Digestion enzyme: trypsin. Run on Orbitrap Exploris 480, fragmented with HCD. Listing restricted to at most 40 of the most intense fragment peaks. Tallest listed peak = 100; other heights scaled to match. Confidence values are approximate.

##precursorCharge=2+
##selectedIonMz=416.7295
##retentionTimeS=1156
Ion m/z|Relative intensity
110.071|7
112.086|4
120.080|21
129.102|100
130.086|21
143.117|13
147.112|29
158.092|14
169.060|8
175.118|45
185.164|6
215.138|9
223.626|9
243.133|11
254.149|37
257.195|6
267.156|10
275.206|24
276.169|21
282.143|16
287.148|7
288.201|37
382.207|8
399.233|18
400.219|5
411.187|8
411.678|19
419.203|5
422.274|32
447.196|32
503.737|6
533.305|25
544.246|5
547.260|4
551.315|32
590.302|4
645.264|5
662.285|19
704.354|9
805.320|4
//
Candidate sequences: {"[Glu->pyro-Glu]-EGIEFKK": "70%", "another sequence or form": "30%"}
Explained peaks:
  147.11 y1
  275.21 y2
  422.27 y3
  551.32 y4
  169.06 b2
  282.14 b3
  411.19 b4
  129.10 y1-H2O
  130.09 y1-NH3
  257.20 y2-H2O
  533.31 y4-H2O
  267.16 y4-H2O++
  254.15 a3
  120.08 immonium F